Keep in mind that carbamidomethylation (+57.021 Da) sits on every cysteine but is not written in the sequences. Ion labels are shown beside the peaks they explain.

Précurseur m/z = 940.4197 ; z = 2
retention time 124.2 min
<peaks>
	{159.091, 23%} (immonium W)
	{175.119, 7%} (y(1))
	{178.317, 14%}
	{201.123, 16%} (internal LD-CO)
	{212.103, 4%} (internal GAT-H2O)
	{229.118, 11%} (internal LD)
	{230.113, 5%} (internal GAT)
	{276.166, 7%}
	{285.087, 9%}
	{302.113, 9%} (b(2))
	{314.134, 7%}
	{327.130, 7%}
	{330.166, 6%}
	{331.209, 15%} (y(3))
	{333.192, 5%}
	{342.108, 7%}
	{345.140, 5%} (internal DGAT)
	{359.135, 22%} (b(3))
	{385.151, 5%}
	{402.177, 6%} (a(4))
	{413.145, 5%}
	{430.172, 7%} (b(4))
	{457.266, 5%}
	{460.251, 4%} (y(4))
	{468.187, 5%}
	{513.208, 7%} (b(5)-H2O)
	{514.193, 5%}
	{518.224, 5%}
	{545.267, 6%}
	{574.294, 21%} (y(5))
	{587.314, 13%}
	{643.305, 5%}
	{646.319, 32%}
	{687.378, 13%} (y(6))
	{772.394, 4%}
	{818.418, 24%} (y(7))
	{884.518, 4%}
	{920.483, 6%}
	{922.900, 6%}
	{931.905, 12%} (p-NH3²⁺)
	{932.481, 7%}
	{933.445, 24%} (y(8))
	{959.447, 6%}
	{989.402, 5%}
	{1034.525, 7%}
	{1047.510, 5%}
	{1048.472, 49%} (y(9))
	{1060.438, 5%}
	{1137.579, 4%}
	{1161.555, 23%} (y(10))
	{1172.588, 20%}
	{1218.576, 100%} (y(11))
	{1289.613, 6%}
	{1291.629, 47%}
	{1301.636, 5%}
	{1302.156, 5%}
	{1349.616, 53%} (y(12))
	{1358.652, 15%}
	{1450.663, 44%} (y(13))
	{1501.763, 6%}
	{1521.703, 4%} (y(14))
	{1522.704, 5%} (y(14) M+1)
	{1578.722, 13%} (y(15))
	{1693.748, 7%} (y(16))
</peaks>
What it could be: {"WDGATMGLDDMINEGVR": 0.99}
Monoisotopic mass: 1878.8240 Da; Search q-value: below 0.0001; Measured neutral mass: 1878.825 Da

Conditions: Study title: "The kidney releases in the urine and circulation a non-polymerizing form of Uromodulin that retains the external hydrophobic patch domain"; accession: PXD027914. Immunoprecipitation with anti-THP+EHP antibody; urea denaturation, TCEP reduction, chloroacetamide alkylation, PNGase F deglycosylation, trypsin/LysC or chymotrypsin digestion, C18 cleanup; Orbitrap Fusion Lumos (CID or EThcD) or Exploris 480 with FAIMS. Sample conditions: organism: Homo sapiens; method: Orbitrap Fusion Lumos, trypsin digest, EThcD. Digestion of the proteins employed trypsin. The fragments were produced by HCD.